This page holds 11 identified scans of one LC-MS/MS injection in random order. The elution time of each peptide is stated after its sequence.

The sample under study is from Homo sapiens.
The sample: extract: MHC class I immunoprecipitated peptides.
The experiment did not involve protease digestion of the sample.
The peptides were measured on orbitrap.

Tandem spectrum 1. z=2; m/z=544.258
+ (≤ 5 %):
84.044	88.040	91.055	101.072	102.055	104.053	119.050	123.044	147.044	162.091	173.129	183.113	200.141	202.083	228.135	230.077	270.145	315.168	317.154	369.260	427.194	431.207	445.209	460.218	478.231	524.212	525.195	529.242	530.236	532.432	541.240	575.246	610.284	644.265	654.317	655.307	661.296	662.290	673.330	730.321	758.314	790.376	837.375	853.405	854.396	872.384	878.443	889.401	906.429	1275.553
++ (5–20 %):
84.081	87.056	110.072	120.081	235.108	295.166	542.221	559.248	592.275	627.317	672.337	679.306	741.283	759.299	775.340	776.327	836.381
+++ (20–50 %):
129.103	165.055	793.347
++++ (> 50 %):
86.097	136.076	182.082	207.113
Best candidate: SFKDNSNLY
Assignment confidence: confident
Peak identities:
84.081,imm(K-NH3)
86.097,imm(L/I)
87.056,imm(N)
88.040,imm(D)
120.081,imm(F)
136.076,imm(Y)
182.082,y1+
200.141,internal NL-CO
202.083,internal NS
207.113,a2+
228.135,internal NL
230.077,internal DN
235.108,b2+
295.166,y2+
315.168,internal SNL
445.209,b8-NH3++
460.218,b4-H2O+
478.231,b4+
575.246,b5-NH3+
592.275,b5+
610.284,y5+
661.296,b6-H2O+
679.306,b6+
775.340,b7-H2O+
776.327,b7-NH3+
793.347,b7+
836.381,y7-NH3+
853.405,y7+
878.443,a8+
889.401,b8-NH3+
906.429,b8+
Retention time: 47.9 min

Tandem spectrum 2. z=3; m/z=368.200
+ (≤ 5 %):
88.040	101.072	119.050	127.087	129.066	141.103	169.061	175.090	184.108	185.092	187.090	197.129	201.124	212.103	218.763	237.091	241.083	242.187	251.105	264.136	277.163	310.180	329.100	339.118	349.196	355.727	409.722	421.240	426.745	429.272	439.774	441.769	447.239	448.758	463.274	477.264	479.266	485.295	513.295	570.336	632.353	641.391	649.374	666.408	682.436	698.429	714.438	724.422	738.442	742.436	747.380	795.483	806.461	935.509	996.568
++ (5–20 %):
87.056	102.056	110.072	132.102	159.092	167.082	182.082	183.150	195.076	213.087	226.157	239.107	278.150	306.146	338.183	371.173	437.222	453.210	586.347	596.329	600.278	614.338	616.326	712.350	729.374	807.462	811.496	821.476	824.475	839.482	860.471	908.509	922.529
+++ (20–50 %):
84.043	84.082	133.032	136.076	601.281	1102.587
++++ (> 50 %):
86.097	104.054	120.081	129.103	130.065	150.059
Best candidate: NPKGRIWTM
Assignment confidence: fairly confident
Peak identities:
84.082,imm(K-NH3)
86.097,imm(L/I)
87.056,a1+
104.054,imm(M)
150.059,y1+
159.092,imm(W)
184.108,a2+
195.076,b2-NH3+
212.103,b2+
251.105,y2+
277.163,b5++
426.745,b7++
477.264,b8++
513.295,internal GRIW
649.374,b6-NH3+
666.408,b6+
738.442,internal PKGRIW
935.509,b8-H2O+
1102.587,precursor+
Retention time: 51.8 min

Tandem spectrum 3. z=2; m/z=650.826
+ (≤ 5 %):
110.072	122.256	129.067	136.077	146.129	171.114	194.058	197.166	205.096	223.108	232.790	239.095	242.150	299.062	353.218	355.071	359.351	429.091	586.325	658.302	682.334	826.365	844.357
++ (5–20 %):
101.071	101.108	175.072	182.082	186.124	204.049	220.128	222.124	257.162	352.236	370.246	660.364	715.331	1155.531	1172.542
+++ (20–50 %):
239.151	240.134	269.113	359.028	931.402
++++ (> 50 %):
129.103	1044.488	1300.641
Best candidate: KQLSEGKSSSSY
Assignment confidence: confident
Peak identities:
101.071,imm(Q)
101.108,a1+
136.077,imm(Y)
175.072,internal SS
182.082,y1+
186.124,internal GK
239.151,b2-H2O+
240.134,b2-NH3+
242.150,internal QL
257.162,b2+
269.113,y2+
352.236,b3-H2O+
353.218,b3-NH3+
370.246,b3+
586.325,b5+
658.302,y6+
715.331,y7+
826.365,y8-H2O+
844.357,y8+
931.402,y9+
1044.488,y10+
1155.531,y11-NH3+
1172.542,y11+
1300.641,precursor+
Retention time: 21.1 min

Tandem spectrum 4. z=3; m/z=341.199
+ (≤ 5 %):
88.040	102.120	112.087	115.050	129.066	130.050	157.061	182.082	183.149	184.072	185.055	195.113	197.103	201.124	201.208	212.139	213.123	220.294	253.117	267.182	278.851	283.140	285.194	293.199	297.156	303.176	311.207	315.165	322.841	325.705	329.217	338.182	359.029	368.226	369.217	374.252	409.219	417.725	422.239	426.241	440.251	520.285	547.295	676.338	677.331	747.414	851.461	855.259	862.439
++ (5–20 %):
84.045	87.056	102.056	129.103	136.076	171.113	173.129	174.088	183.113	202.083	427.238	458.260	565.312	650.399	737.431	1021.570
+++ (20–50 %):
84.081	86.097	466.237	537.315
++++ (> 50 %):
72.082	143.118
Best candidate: AVNSIAKRY
Assignment confidence: confident
Peak identities:
72.082,imm(V)
84.081,imm(K-NH3)
86.097,imm(L/I)
87.056,imm(N)
112.087,imm(R-NH3)
136.076,imm(Y)
143.118,a2+
171.113,b2+
173.129,internal SI-CO
174.088,internal NS-CO
182.082,y1+
183.113,internal SI-H2O
184.072,internal NS-H2O
201.124,internal SI
202.083,internal NS
297.156,internal NSI-H2O
315.165,internal NSI
325.705,y5++
338.182,y2+
369.217,y6++
417.725,y7-NH3++
426.241,y7++
520.285,y4-NH3+
537.315,y4+
650.399,y5+
737.431,y6+
Looks chimeric with: KTVEVGRAY [z=3] - y2+ 253.117, b3+ 329.217, y3+ 409.219, b4+ 458.260, y5+ 565.312
Retention time: 32.0 min

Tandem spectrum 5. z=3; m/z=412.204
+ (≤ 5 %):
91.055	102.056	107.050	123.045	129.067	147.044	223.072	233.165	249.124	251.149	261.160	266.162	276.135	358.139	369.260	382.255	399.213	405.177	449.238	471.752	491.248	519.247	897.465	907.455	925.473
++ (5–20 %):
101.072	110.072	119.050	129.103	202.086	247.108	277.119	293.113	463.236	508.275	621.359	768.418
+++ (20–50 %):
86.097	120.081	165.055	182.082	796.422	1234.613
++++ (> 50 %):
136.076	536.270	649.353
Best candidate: RQNHLFEQY
Assignment confidence: confident
Peak identities:
86.097,imm(L/I)
101.072,imm(Q)
102.056,imm(E)
110.072,imm(H)
120.081,imm(F)
136.076,imm(Y)
182.082,y1+
233.165,internal LF-CO
249.124,internal FE-CO
251.149,internal HL
261.160,internal LF
277.119,internal FE
293.113,y2-NH3+
399.213,b3+
405.177,internal FEQ
463.236,b7++
508.275,a4+
519.247,b4-NH3+
536.270,b4+
621.359,a5+
649.353,b5+
796.422,b6+
907.455,b7-H2O+
925.473,b7+
Retention time: 47.7 min

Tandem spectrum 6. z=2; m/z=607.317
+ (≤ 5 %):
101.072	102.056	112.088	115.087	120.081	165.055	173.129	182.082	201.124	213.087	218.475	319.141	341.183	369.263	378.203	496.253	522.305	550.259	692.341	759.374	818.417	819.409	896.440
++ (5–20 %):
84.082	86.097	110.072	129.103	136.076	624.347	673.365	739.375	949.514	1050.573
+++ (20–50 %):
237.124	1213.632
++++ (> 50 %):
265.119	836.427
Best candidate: TYIPDKTGRY
Assignment confidence: confident
Peak identities:
84.082,imm(K-NH3)
86.097,imm(L/I)
112.088,imm(R-NH3)
136.076,imm(Y)
182.082,y1+
213.087,internal PD
237.124,a2+
265.119,b2+
341.183,internal PDK
378.203,b3+
496.253,y4+
624.347,y5+
739.375,y6+
818.417,y7-H2O+
836.427,y7+
949.514,y8+
1213.632,precursor+
Retention time: 41.5 min

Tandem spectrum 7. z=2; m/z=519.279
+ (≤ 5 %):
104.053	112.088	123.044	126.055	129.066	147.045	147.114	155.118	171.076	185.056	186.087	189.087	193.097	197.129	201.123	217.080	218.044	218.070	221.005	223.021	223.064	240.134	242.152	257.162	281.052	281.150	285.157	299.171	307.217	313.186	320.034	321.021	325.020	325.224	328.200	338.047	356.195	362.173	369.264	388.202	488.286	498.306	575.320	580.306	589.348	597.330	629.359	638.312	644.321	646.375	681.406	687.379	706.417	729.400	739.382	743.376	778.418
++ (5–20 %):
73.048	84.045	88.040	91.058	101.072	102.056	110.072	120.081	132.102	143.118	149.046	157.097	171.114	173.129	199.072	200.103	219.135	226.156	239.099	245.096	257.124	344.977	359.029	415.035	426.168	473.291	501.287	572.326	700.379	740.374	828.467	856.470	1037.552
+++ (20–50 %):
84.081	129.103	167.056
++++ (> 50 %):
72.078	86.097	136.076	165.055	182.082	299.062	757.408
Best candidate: KMAGIAQGVY
Assignment confidence: confident
Peak identities:
72.078,imm(V)
84.045,imm(Q-NH3)
84.081,imm(K-NH3)
86.097,imm(L/I)
101.072,imm(Q)
104.053,imm(M)
129.066,internal AG
129.103,internal GV-CO
136.076,imm(Y)
143.118,internal GI-CO
157.097,internal GV
171.114,internal GI
182.082,y1+
186.087,internal QG
200.103,internal AQ
242.152,internal AGI
257.124,internal AQG
281.150,y2+
285.157,internal QGV
313.186,internal IAQ
356.195,internal AQGV
388.202,b4+
473.291,a5+
501.287,b5+
572.326,b6+
700.379,b7+
739.382,b8-H2O+
740.374,b8-NH3+
757.408,b8+
778.418,y8+
856.470,b9+
1037.552,precursor+
Retention time: 55.7 min

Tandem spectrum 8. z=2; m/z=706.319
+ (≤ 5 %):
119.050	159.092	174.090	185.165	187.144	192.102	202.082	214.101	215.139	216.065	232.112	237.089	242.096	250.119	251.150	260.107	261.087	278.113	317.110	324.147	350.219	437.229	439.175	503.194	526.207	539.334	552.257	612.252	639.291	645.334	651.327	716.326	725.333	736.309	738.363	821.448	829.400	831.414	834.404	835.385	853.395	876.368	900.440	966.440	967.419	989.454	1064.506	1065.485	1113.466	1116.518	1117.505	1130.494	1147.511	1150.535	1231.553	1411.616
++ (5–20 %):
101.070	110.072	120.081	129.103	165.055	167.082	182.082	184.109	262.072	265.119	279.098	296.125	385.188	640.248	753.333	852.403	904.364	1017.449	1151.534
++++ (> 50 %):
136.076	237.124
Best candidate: TYNSDWHLVNY
Assignment confidence: confident
Peak identities:
110.072,imm(H)
136.076,imm(Y)
159.092,imm(W)
182.082,y1+
202.082,internal NS
237.124,a2+
251.150,internal HL
265.119,b2+
278.113,y2-H2O+
279.098,y2-NH3+
296.125,y2+
317.110,internal NSD
324.147,internal WH
350.219,internal HLV
437.229,internal WHL
439.175,internal DWH
526.207,internal SDWH
552.257,internal DWHL
645.334,y5+
831.414,y6+
876.368,a7+
904.364,b7+
989.454,a8+
1017.449,b8+
1116.518,b9+
1130.494,y9-NH3+
1147.511,y9+
Retention time: 75.8 min

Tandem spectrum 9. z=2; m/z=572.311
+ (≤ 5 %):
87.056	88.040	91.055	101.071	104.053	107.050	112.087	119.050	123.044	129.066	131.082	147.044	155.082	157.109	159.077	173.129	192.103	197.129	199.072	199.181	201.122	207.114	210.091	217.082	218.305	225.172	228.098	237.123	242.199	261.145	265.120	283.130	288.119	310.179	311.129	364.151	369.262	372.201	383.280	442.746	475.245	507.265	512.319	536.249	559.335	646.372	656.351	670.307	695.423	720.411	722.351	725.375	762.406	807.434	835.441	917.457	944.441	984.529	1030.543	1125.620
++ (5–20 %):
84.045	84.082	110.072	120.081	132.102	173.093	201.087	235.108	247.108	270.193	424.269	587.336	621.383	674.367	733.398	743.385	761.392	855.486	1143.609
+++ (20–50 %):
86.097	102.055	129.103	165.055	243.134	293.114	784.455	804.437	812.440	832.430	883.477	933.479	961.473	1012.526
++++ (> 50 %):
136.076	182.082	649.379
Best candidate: LLREHYAEL
Assignment confidence: confident
Peak identities:
84.045,imm(E-H2O)
86.097,imm(L/I)
102.055,imm(E)
110.072,imm(H)
112.087,imm(R-NH3)
132.102,y1+
136.076,imm(Y)
199.181,a2+
243.134,y2-H2O+
261.145,y2+
364.151,internal YAE
383.280,b3+
507.265,y8-NH3++
512.319,b4+
621.383,a5+
649.379,b5+
784.455,a6+
812.440,b6+
855.486,a7+
883.477,b7+
917.457,y7+
984.529,a8+
1012.526,b8+
1030.543,y8+
Retention time: 51.6 min

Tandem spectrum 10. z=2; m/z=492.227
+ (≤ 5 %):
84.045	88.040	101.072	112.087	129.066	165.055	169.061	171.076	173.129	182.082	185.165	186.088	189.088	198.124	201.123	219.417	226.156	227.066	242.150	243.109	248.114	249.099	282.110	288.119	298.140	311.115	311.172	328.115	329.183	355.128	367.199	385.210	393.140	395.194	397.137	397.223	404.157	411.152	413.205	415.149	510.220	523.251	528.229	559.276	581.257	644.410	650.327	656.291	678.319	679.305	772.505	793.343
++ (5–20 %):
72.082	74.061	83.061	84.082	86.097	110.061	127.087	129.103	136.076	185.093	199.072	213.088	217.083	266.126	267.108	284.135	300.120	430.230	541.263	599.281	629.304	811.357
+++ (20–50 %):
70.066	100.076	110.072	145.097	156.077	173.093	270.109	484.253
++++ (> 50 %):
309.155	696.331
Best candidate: ATDPDSLQH
Assignment confidence: confident
Peak identities:
70.066,imm(P)
74.061,imm(T)
84.045,imm(Q-NH3)
86.097,imm(L/I)
88.040,imm(D)
101.072,imm(Q)
110.072,imm(H)
145.097,a2+
156.077,y1+
173.093,b2+
173.129,internal SL-CO
185.093,internal DP-CO
189.088,internal TD-CO
199.072,internal TD-H2O
201.123,internal SL
213.088,internal DP
217.083,internal TD
242.150,internal LQ
266.126,y2-H2O+
267.108,y2-NH3+
270.109,b3-H2O+
282.110,internal PDS-H2O
284.135,y2+
288.119,b3+
300.120,internal PDS
311.172,internal SLQ-H2O
328.115,internal DPD
329.183,internal SLQ
397.223,y3+
413.205,internal PDSL
415.149,internal DPDS
484.253,y4+
541.263,internal PDSLQ
599.281,y5+
678.319,y6-H2O+
679.305,y6-NH3+
696.331,y6+
793.343,y7-H2O+
811.357,y7+
Retention time: 28.3 min

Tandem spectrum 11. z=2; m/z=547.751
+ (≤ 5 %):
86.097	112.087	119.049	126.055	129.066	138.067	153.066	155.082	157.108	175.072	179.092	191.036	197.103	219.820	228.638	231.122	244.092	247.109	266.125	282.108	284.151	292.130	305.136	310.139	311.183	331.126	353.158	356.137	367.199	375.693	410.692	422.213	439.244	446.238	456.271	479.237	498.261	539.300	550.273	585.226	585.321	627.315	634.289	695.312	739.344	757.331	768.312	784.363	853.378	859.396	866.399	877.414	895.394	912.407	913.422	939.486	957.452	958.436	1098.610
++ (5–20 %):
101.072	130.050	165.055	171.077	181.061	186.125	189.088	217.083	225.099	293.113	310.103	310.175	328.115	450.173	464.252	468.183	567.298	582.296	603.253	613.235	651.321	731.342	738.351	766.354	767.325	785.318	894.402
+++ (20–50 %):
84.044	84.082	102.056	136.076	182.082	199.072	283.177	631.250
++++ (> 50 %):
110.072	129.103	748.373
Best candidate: HSQDYPGKY
Assignment confidence: confident
Peak identities:
84.044,imm(Q-NH3)
84.082,imm(K-NH3)
101.072,imm(Q)
110.072,imm(H)
136.076,imm(Y)
182.082,y1+
197.103,a2+
225.099,b2+
283.177,internal PGK
310.175,y2+
331.126,internal SQD
353.158,b3+
356.137,b6-NH3++
367.199,y3+
446.238,y4-H2O+
450.173,b4-H2O+
464.252,y4+
468.183,b4+
603.253,a5+
613.235,b5-H2O+
627.315,y5+
631.250,b5+
757.331,a7+
785.318,b7+
853.378,y7-NH3+
913.422,b8+
Retention time: 27.7 min